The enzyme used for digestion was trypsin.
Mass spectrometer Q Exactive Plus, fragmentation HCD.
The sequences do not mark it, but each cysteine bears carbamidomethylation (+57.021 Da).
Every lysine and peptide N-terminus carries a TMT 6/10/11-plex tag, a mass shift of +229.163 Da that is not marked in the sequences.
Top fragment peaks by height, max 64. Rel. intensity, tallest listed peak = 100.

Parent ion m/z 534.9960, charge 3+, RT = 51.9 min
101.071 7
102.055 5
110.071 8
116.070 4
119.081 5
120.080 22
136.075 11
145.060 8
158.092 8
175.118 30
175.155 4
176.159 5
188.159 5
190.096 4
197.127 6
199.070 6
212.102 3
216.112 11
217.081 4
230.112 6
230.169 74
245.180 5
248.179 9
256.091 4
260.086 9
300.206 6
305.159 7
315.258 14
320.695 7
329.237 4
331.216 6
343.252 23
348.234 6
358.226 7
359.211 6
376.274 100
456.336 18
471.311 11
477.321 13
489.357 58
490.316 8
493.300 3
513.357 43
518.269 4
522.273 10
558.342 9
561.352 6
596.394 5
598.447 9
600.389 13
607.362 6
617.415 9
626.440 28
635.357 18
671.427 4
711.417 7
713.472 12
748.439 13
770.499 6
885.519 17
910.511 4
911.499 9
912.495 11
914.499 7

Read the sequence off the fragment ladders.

The uncharged mass of the precursor at m/z 534.9960 (3+) is 1601.966 Da.

y series, read from the C-terminus, starting from water plus a proton (19.018):
y1 376.274: +357.256 = K(+229.16)
y2 489.357: +113.083 = L/I
y3 617.415: +128.058 = Q
What is left from the last y ion to MH+: 985.56 = residues not identified by this step

b series, read from the N-terminus, beginning at a proton (1.007):
b1 343.252: +342.245 = L/I with the terminal +229.16
b2 456.336: +113.084 = L/I
b3 513.357: +57.021 = G
b4 626.440: +113.083 = L/I
b5 713.472: +87.032 = S
b6 770.499: +57.027 = G
b7 885.519: +115.020 = D

Between the cleavages of b 885.519 and y 617.415, by the precursor mass: 101.05 = T

Match: IIGLSGDTQLK, calculated mass 1601.976 Da. The masses do not tell L from I, so that choice is not read from the ladders.

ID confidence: 0.99
Annotated peaks: 101.07 = imm(Q); 145.06 = internal SG; 199.07 = internal DT-H2O; 212.10 = internal TQ-H2O; 217.08 = internal DT; 230.11 = internal TQ; 230.17 = intact tag; 245.18 = y2++; 260.09 = internal SGD; 315.26 = a1; 343.25 = b1; 376.27 = y1; 456.34 = b2; 489.36 = y2; 513.36 = b3; 598.45 = a4; 600.39 = y3-NH3; 617.42 = y3; 626.44 = b4; 713.47 = b5; 770.50 = b6; 885.52 = b7